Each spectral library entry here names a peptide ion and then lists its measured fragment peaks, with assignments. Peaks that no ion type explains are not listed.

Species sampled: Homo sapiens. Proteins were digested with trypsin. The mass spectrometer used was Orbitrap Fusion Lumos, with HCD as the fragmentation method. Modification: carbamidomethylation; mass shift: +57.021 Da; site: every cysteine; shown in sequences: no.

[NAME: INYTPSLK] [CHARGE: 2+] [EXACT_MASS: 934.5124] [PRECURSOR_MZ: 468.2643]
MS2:
129.102 8 <y(1)-H2O> / 130.086 5 <y(1)-NH3> / 136.076 34 <Y immonium> / 147.113 11 <y(1)> / 228.134 16 <b(2)>
260.197 16 <y(2)> / 347.229 12 <y(3)> / 426.271 10 <y(4)-H2O> / 444.282 100 <y(4)> / 459.259 7 <precursor-H2O^2+>
492.246 5 <b(4)>
END
Confidence: very strong, 99%